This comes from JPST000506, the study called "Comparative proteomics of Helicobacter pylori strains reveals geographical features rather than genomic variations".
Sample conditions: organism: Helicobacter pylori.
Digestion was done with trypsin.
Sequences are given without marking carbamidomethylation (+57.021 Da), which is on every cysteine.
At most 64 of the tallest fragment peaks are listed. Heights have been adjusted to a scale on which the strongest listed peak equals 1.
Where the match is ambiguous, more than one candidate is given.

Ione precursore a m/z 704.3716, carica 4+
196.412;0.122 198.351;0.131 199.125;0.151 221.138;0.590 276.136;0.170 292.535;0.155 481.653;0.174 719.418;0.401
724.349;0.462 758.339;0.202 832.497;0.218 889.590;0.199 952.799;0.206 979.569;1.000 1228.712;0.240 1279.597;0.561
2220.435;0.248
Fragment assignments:
y(6): 719.42
y(7) +L: 832.50
y(8) +F: 979.57
b(11): 1279.60
b(13)^2 +PA: 724.35
int FQ: 276.14
Hits:
- SPYKHTSYSLDPAIFQFLFNLGIR | tentative